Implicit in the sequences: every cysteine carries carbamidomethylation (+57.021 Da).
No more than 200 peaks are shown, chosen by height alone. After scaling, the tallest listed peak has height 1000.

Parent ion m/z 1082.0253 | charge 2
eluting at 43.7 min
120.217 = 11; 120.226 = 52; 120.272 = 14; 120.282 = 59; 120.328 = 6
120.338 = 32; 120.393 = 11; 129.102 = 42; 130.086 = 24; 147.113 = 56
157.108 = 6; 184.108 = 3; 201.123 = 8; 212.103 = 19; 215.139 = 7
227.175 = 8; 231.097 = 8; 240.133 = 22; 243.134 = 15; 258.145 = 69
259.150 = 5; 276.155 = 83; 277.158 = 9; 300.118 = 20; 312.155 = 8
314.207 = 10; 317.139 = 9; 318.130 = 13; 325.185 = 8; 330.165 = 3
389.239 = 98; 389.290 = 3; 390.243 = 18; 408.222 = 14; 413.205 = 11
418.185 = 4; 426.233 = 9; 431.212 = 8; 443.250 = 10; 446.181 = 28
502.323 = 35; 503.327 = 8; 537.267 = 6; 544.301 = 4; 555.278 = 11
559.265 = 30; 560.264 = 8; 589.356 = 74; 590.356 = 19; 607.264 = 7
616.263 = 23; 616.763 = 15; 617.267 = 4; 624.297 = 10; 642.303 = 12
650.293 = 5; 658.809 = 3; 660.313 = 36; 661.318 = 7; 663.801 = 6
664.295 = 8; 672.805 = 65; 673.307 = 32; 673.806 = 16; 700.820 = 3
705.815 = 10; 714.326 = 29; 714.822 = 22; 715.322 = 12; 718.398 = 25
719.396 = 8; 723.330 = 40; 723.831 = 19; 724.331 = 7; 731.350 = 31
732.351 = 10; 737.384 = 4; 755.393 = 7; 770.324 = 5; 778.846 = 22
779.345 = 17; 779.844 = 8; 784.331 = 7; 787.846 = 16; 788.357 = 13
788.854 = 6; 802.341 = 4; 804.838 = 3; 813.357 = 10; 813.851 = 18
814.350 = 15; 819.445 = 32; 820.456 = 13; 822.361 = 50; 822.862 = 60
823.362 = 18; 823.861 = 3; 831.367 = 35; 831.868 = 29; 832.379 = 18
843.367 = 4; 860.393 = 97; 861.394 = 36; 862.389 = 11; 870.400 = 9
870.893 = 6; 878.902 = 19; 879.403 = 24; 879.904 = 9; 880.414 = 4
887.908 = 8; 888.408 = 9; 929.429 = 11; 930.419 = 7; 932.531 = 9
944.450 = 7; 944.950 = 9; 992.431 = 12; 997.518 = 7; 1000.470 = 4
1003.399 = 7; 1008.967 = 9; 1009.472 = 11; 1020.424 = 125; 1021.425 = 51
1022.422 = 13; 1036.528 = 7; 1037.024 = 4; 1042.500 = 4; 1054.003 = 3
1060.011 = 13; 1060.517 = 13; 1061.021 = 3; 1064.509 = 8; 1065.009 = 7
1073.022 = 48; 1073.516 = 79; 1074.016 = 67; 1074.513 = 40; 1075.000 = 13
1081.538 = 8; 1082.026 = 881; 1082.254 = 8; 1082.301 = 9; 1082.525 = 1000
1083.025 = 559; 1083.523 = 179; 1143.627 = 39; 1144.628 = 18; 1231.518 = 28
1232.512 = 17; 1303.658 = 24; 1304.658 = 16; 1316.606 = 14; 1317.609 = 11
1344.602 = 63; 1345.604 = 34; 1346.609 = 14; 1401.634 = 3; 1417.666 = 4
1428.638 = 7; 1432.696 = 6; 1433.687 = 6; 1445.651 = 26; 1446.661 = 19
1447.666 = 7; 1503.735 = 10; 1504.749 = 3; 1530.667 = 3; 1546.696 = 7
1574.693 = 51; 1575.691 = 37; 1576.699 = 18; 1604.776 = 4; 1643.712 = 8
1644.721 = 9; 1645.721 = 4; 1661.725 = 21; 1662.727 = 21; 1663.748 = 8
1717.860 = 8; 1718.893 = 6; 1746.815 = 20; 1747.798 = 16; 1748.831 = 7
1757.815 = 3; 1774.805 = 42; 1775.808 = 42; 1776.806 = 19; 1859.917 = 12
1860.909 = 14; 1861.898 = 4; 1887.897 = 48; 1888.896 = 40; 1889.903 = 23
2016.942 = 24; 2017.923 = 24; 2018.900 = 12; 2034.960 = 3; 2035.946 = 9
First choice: RCELTAECPNLTESLLEK, probability 0.99
Elemental formula: C89H151N25O33S2 | Calculated monoisotopic mass: 2162.0348 Da | Intensity explained: 89% | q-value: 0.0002 | From protein: Beta-crystallin B3 (CRYBB3, P19141) | Position in protein: 38-55 | Organism: Bos taurus | Order taken from the database: R1-C2, P9-N10
Matched peaks: {"129.10": "y1-H2O", "130.09": "y1-NH3", "147.11": "y1", "184.11": "int(PN-CO)", "201.12": "int(SL)", "212.10": "int(PN)", "215.14": "int(LT)", "227.18": "int(LL)", "231.10": "int(TE)", "243.13": "int(EL)", "258.15": "y2-H2O", "259.15": "y2-H2O isotope", "276.16": "y2", "277.16": "y2 isotope", "300.12": "int(TES-H2O)", "312.16": "int(ESL-H2O)", "314.21": "int(SLL)", "317.14": "b2", "318.13": "int(TES)", "325.19": "int(PNL)", "330.17": "int(ESL)", "389.24": "y3", "390.24": "y3 isotope", "418.19": "a3", "426.23": "int(PNLT)", "431.21": "int(LTES)", "443.25": "int(ESLL)", "446.18": "b3", "502.32": "y4", "503.33": "y4 isotope", "555.28": "int(PNLTE)", "559.27": "b4", "560.26": "b4 isotope", "589.36": "y5", "590.36": "y5 isotope", "607.26": "b10-H2O 2+", "616.26": "b10 2+", "616.76": "b10 2+ isotope", "617.27": "b10 2+ 2nd isotope", "642.30": "b5-H2O", "660.31": "b5", "661.32": "b5 isotope", "663.80": "b11-H2O 2+", "664.30": "b11-NH3 2+", "672.81": "b11 2+", "673.31": "b11 2+ isotope", "673.81": "b11 2+ 2nd isotope", "714.33": "b6-NH3", "718.40": "y6", "719.40": "y6 isotope", "723.33": "b12 2+", "723.83": "b12 2+ isotope", "724.33": "b12 2+ 2nd isotope", "731.35": "b6", "732.35": "b6 isotope", "778.85": "b13-H2O 2+", "779.35": "b13-H2O 2+ isotope", "779.84": "b13-H2O 2+ 2nd isotope", "787.85": "b13 2+", "819.45": "y7", "820.46": "y7 isotope", "822.36": "b14-H2O 2+", "822.86": "b14-H2O 2+ isotope", "823.36": "b14-H2O 2+ 2nd isotope", "823.86": "b14-H2O 2+ 3rd isotope", "831.37": "b14 2+", "831.87": "b14 2+ isotope", "843.37": "b7-NH3", "860.39": "b7", "861.39": "b7 isotope", "862.39": "b7 2nd isotope", "878.90": "b15-H2O 2+", "879.40": "b15-H2O 2+ isotope", "879.90": "b15-H2O 2+ 2nd isotope", "887.91": "b15 2+", "888.41": "b15 2+ isotope", "932.53": "y8", "944.45": "b16 2+", "944.95": "b16 2+ isotope", "992.43": "a8", "1003.40": "b8-NH3", "1008.97": "b17 2+", "1009.47": "b17 2+ isotope", "1020.42": "b8", "1021.43": "b8 isotope", "1022.42": "b8 2nd isotope", "1073.02": "precursor-H2O 2+", "1073.52": "precursor-NH3 2+", "1074.02": "precursor-NH3 2+ isotope", "1074.51": "precursor-NH3 2+ 2nd isotope", "1082.03": "precursor 2+", "1082.53": "precursor 2+ isotope", "1083.03": "precursor 2+ 2nd isotope", "1083.52": "precursor 2+ 3rd isotope", "1143.63": "y10", "1144.63": "y10 isotope", "1231.52": "b10", "1232.51": "b10 isotope", "1303.66": "y11", "1304.66": "y11 isotope", "1316.61": "a11", "1317.61": "a11 isotope", "1344.60": "b11", "1345.60": "b11 isotope", "1346.61": "b11 2nd isotope", "1432.70": "y12", "1445.65": "b12", "1446.66": "b12 isotope", "1447.67": "b12 2nd isotope", "1503.74": "y13", "1504.75": "y13 isotope", "1546.70": "a13", "1574.69": "b13", "1575.69": "b13 isotope", "1576.70": "b13 2nd isotope", "1604.78": "y14", "1643.71": "b14-H2O", "1644.72": "b14-H2O isotope", "1645.72": "b14-H2O 2nd isotope", "1661.73": "b14", "1662.73": "b14 isotope", "1717.86": "y15", "1746.82": "a15", "1774.81": "b15", "1775.81": "b15 isotope", "1776.81": "b15 2nd isotope", "1887.90": "b16", "1888.90": "b16 isotope", "1889.90": "b16 2nd isotope", "2016.94": "b17"}

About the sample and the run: This sample is of Bos taurus origin. Experimental condition: material: lens cortex (laser capture microdissected). Proteins were digested with trypsin. The instrument in this experiment was Q Exactive Plus; ions were fragmented by HCD.